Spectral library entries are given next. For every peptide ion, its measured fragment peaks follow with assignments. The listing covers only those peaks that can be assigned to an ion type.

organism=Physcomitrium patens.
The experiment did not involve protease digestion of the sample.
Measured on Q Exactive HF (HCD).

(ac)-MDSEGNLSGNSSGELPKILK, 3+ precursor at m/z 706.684
```text
172.0716 = 9 [int. GN]
174.0583 = 56 [b1]
175.0712 = 11 [int. SS]
185.0557 = 11 [int. DS-H2O]
199.0715 = 12 [int. SE-H2O]
203.0664 = 6 [int. DS]
217.0819 = 10 [int. SE]
226.1552 = 11 [int. PK]
260.1971 = 17 [y2]
289.0857 = 45 [b2]
348.1227 = 11 [a3]
358.1073 = 35 [b3-H2O]
373.2814 = 10 [y3]
376.1183 = 13 [b3]
452.3247 = 8 [int. LPKI]
487.1499 = 23 [b4-H2O]
505.1597 = 8 [b4]
536.3259 = 8 [y10(2+)]
562.1821 = 6 [b5]
593.3492 = 9 [y11(2+)]
598.4301 = 48 [y5]
621.8575 = 27 [y12(2+)]
656.3689 = 7 [y13-H2O(2+)]
656.8604 = 9 [y13-NH3(2+)]
665.3737 = 77 [y13(2+)]
711.5137 = 16 [y6]
721.9160 = 44 [y14(2+)]
778.9386 = 20 [y15(2+)]
789.3109 = 10 [b7]
798.4448 = 6 [y16-H2O(2+)]
798.9378 = 20 [y16-NH3(2+)]
807.4479 = 100 [y16(2+)]
840.5574 = 7 [y7]
863.4624 = 15 [y17-NH3(2+)]
871.9688 = 28 [y17(2+)]
897.5788 = 26 [y8]
906.9764 = 7 [y18-NH3(2+)]
915.4854 = 25 [y18(2+)]
963.9927 = 9 [y19-H2O(2+)]
964.4901 = 19 [y19-NH3(2+)]
972.9991 = 54 [y19(2+)]
984.6091 = 31 [y9]
1071.6425 = 26 [y10]
1185.6841 = 11 [y11]
1242.7063 = 30 [y12]
1329.7367 = 38 [y13]
1442.8276 = 7 [y14]
```
Certainty: 0.99